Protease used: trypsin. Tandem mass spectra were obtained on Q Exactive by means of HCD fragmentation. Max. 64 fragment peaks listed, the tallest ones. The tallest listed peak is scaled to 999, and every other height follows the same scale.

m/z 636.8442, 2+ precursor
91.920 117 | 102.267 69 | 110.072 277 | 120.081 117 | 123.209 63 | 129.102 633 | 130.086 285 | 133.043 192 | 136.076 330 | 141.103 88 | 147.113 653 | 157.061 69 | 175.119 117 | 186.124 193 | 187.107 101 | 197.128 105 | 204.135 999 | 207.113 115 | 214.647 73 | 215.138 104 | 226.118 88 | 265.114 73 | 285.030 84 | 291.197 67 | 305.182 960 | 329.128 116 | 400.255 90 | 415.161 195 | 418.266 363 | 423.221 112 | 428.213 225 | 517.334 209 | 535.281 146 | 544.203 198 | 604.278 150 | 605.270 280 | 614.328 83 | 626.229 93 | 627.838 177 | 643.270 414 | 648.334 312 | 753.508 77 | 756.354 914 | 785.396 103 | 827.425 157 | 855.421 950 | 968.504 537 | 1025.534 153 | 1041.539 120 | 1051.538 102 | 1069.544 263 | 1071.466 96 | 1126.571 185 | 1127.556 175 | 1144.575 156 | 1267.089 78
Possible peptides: {"[Formyl]-RDDEVIVLTGK": 0.65, "other": 0.35}
Assignments: 147.11 -> y1, 204.14 -> y2, 305.18 -> y3, 418.27 -> y4, 517.33 -> y5, 415.16 -> b3, 544.20 -> b4, 643.27 -> b5, 756.35 -> b6, 855.42 -> b7, 428.21 -> b7²⁺, 968.50 -> b8, 1069.54 -> b9, 535.28 -> b9²⁺, 1126.57 -> b10, 129.10 -> y1-H2O, 130.09 -> y1-NH3, 186.12 -> y2-H2O, 187.11 -> y2-NH3, 400.26 -> y4-H2O, 1051.54 -> b9-H2O, 827.43 -> a7, 627.84 -> parent-H2O²⁺, 197.13 -> LT-H2O internal, 215.14 -> LT internal